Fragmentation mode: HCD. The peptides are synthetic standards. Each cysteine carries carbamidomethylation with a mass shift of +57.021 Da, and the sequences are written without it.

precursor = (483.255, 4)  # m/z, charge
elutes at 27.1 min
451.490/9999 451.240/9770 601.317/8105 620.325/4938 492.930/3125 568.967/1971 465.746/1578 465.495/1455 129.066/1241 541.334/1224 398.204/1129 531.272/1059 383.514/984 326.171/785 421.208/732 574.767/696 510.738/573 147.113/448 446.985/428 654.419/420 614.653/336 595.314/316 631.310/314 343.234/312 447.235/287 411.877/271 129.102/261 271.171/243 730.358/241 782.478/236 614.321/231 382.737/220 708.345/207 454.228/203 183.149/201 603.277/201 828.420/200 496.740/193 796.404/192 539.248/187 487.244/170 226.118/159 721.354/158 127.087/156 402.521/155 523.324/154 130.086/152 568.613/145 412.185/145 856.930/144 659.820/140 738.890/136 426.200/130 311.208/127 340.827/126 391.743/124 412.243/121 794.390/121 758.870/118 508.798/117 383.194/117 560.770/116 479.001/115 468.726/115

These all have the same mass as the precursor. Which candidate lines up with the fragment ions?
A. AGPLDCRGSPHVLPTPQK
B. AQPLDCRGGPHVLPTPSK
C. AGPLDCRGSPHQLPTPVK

C = AGPLDCRGSPHQLPTPVK. Totals of matched b and y ions: 17 for A, 3 for B and 22 for C.

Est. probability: 0.99
Peaks accounted for:
b2 129.066
y1-H2O 129.102
y1-NH3 130.086
y1 147.113
b3 226.118
y5(2+) 271.171
PLD internal 326.171
y3 343.234
y7-H2O(2+) 382.737
GPLD internal 383.194
b11(3+) 383.514
y7(2+) 391.743
b12(3+) 426.200
y16(4+) 451.240
y16(4+) iso1 451.490
b5 454.228
y17(4+) 465.495
y17(4+) iso1 465.746
p-NH3(4+) 479.001
y13(3+) 492.930
y9(2+) 508.798
y5-H2O 523.324
y14(3+) 531.272
y5 541.334
y15(3+) 568.967
b11(2+) 574.767
y16(3+) 601.317
y17(3+) 620.325
y6 654.419
y13(2+) 738.890
y7 782.478
b15(2+) 794.390
y14(2+) 796.404